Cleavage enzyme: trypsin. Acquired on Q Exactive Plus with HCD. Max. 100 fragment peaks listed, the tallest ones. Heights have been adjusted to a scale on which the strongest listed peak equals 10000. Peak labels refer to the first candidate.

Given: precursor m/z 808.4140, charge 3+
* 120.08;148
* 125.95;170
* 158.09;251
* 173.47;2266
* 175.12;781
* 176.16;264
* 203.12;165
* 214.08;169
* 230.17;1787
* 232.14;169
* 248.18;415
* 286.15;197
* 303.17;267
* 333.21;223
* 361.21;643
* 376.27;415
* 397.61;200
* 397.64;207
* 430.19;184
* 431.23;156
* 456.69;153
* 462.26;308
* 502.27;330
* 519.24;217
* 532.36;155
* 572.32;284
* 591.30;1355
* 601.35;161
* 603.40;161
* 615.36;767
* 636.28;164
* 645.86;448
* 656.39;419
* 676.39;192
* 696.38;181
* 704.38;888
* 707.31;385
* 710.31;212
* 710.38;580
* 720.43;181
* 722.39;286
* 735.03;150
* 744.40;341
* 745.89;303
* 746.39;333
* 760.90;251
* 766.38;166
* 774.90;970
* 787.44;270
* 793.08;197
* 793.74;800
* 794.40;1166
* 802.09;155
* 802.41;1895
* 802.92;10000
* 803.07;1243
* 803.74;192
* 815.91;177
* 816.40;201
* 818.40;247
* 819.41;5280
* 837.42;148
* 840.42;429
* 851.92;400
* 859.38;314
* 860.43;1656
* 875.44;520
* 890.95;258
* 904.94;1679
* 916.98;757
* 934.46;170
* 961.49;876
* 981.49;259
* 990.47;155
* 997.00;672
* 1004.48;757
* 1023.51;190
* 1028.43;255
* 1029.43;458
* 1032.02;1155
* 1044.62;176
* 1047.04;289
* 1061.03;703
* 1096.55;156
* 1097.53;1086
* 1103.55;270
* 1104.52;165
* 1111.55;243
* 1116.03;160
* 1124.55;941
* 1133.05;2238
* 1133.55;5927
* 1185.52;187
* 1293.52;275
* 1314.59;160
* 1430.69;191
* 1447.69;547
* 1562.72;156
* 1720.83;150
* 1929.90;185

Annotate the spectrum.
{"y1 +R": 175.12, "y2 +G": 232.14, "y3 +A": 303.17, "y4 +Q": 431.23, "y5 +A": 502.27, "y6 +L": 615.36, "y7 +E": 744.40, "y8 +M": 875.44, "y9 +E": 1004.48, "y11^2 +K[TMT6plex]E": 745.89, "y12^2 +N": 802.92, "y13^2 +N[Deamidated]": 860.43, "y14^2 +I": 916.98, "y15^2 +E": 981.49, "y16^2 +T": 1032.02, "b1 +[TMT6plex]-M": 361.21, "b2 +T": 462.26, "b3 +E": 591.30, "b4 +I": 704.38, "b5 +N[Deamidated]": 819.41, "b7^2 +NK[TMT6plex]": 645.86, "b8^2 +E": 710.38, "b9^2 +E": 774.90, "b10^2 +M": 840.42, "b11^2 +E": 904.94, "b12^2 +L": 961.49, "b13^2 +A": 997.00, "b14^2 +Q": 1061.03, "b15^2 +A": 1096.55, "y1-NH3": 158.09, "y3-NH3": 286.15, "y12-NH3^2": 794.40, "y13-NH3^2": 851.92, "y16-NH3^2": 1023.51, "a1": 333.21, "a4": 676.39, "parent-H2O^3": 802.41, "tag ion": 230.17, "y11^2 iso1": 746.39}

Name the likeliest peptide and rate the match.
[TMT6plex]-MTEIN[Deamidated]NK[TMT6plex]EEMELAQAGR, very high, 99%